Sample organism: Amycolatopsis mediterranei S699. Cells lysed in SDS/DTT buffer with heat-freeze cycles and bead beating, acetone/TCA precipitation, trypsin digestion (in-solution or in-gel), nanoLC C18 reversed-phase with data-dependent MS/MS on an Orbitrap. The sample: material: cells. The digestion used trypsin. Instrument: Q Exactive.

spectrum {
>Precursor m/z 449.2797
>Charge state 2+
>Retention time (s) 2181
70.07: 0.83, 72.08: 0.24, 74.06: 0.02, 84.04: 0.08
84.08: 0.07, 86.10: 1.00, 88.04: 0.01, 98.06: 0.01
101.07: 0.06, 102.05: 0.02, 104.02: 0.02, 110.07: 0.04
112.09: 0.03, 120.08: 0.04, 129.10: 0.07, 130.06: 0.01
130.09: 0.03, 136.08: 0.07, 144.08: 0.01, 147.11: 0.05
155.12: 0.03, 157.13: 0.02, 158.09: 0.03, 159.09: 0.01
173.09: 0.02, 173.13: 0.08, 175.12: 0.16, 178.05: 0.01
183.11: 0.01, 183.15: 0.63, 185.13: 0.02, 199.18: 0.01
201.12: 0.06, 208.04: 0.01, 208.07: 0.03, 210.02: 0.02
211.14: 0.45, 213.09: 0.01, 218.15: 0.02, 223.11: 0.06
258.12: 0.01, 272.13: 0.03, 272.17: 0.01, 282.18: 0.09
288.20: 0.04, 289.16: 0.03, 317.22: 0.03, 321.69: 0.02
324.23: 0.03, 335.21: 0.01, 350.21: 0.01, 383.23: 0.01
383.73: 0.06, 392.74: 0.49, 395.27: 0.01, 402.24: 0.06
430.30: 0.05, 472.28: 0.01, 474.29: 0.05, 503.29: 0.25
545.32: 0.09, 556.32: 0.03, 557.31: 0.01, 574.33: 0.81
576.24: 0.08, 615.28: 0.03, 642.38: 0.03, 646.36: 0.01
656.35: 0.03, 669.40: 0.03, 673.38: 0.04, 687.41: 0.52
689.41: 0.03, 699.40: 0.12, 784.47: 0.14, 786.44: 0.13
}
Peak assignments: y1 175.12 | y2 289.16 | y3 402.24 | y4 503.29 | y5 574.33 | y6 687.41 | y7 784.47 | y7(2+) 392.74 | b2 211.14 | b3 324.23 | b4 395.27 | y1-17 158.09 | y2-17 272.13 | y5-18 556.32 | y5-17 557.31 | y6-18 669.40 | y6-18(2+) 335.21 | y7-18(2+) 383.73 | a2 183.15 | LA-28 internal 157.13 | AT internal 173.09 | LA internal 185.13 | PLA internal 282.18 | PLAT internal 383.23 | immonium P 70.07 | immonium T 74.06 | immonium L/I 86.10 | immonium R-17 112.09
Peptide matches:
#1 LPLATLNR, 0.99
Bonds covered: 7 of 7; Protein: Helicase HerA-like C-terminal domain-containing protein (RAM_36330, A0A9R0P3X2); Organism: Amycolatopsis mediterranei
Likely also present: LSGPDLGIK, 2+, precursor 450.26. Ions: y1 147.11 | b2 201.12 | y3 317.22 | y4 430.30 | y6 642.38 | y7 699.40 | y8 786.44